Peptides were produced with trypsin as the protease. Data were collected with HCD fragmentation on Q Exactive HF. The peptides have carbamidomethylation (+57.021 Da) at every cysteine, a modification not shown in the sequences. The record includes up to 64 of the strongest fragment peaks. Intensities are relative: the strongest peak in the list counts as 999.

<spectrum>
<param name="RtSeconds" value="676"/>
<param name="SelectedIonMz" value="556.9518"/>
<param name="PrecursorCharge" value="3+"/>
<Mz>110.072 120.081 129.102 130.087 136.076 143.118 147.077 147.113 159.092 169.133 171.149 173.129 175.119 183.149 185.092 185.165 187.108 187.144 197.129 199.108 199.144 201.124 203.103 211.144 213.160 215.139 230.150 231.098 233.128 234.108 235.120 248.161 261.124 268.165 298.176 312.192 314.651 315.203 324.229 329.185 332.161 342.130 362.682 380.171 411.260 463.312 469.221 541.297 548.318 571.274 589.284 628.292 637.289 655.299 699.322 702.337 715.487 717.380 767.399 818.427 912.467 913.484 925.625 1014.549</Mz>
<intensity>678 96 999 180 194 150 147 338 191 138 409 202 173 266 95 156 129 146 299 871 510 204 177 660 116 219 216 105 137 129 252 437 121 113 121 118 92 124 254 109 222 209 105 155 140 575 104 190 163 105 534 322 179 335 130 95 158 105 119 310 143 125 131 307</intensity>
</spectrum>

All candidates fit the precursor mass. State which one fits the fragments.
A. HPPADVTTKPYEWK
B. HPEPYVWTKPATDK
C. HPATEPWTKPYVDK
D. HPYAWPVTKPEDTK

HPYAWPVTKPEDTK (D).

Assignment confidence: confident, 99%
What each peak is: y1-H2O (129.102), H immonium (110.072), y5 (589.284), y2 (248.161), y1 (147.113), b5 (655.299), y7 (818.427), y9 (1014.549), b2 (235.120), int. PYA (332.161), y2-H2O (230.150), int. PED (342.130), Y immonium (136.076), W immonium (159.092), y1-NH3 (130.087), b5-H2O (637.289), b3-H2O (380.171), int. PVT (298.176), y6 (717.380), y5-H2O (571.274), b4 (469.221), b12-H2O 2+ (702.337)